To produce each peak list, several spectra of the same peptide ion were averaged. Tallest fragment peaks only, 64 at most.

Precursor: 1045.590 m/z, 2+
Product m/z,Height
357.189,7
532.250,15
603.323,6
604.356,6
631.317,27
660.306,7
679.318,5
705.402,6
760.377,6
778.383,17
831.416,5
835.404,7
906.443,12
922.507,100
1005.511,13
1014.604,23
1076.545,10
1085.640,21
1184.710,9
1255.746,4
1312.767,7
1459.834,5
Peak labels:
532.250: b(5)
603.323: a(6)
604.356: y(6)
631.317: b(6)
705.402: y(7)
760.377: b(7)-H2O
778.383: b(7)
835.404: b(8)
906.443: b(9)
922.507: y(19)²⁺
1005.511: b(10)
1014.604: y(10)
1076.545: b(11)
1085.640: y(11)
1184.710: y(12)
1255.746: y(13)
1312.767: y(14)
1459.834: y(15)
Call: FVPMGVFGAVAPVLTLGSISK
ID confidence: confident, 99%
Runners-up: none
Formula: C99H160N22O25S
Residues whose order the peaks leave open: F1-V2, P3-G5, P12-L14, L16-K21

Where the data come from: The biological material was derived from Zea mays. The method of fragmentation was CID.